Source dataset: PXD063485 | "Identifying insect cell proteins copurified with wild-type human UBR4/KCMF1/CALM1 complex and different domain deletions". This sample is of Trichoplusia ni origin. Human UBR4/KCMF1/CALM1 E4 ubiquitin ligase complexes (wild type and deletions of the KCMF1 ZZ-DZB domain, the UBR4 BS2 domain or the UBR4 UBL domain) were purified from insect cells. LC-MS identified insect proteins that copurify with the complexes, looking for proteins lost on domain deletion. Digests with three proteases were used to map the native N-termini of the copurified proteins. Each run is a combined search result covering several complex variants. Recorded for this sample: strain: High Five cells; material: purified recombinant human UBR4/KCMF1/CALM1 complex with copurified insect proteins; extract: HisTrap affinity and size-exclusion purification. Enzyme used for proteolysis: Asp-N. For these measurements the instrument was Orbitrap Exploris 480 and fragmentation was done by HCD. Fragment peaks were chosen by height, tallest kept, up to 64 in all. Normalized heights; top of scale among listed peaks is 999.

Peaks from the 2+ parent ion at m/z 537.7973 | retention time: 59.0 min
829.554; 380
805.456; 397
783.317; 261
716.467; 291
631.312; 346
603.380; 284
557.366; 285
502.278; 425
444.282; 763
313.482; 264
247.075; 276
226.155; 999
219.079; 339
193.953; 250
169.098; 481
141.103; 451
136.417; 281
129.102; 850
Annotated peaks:
int(PK)	226.16
y4	444.28
b2	169.10
a2	141.10
y9^2	502.28
y7	805.46
b6	631.31
y5	557.37
Best match: APTTM[Oxidation]LPKLS (confident)
PTMs: oxidation on M5
Molecular formula: C47H83N11O15S
Calculated monoisotopic mass: 1073.5791 Da
Mass error: +0.9 ppm
Matched intensity: 54%
Protein: Enhancer of mRNA-decapping protein 4 isoform X1 (LOC113501101, A0A7E5WB31)
Residues: 2-11
Species: Trichoplusia ni
Observed mass: 1073.580 Da